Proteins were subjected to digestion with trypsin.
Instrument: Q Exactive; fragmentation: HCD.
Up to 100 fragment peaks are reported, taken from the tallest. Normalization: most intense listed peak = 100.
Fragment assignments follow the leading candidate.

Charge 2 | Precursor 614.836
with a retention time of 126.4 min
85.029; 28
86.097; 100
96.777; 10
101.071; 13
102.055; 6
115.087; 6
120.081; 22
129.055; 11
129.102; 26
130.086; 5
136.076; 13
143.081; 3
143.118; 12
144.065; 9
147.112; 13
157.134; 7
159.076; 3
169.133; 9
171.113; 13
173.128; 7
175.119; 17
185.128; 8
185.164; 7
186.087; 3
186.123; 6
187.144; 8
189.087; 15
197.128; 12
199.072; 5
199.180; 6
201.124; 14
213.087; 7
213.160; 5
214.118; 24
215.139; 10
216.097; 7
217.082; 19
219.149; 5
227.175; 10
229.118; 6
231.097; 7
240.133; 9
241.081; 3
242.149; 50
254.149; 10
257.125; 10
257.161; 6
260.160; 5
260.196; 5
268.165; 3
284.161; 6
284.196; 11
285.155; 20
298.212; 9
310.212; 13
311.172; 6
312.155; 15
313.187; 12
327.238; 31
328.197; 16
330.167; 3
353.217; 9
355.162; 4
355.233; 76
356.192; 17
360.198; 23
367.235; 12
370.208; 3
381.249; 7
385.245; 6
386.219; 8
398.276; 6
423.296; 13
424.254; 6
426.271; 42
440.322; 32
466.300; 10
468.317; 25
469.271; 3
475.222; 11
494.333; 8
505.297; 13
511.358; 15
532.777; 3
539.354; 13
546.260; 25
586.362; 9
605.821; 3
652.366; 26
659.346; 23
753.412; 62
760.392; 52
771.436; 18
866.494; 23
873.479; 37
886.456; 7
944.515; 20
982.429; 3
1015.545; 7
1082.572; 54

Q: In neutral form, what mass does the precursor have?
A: Mass (neutral) 1227.657 Da, computed as (m/z − 1.00728) × 2.

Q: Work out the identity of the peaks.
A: 175.119 -> y1; 360.198 -> y4; 475.222 -> y5; 546.260 -> y6; 659.346 -> y7; 760.392 -> y8; 873.479 -> y9; 944.515 -> y10; 1015.545 -> y11; 214.118 -> b3; 285.155 -> b4; 356.192 -> b5; 469.271 -> b6; 186.123 -> a3; 257.161 -> a4; 328.197 -> a5; 186.087 -> int. GGA; 242.149 -> int. VAA; 355.233 -> int. VAAL; 86.097 -> immonium L/I

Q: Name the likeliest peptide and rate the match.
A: GGVAALTLADGGAR 0.99

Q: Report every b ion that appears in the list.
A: b3, b4, b5 and b6.

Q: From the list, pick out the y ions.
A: y1, y4, y5, y6, y7, y8, y9, y10 and y11.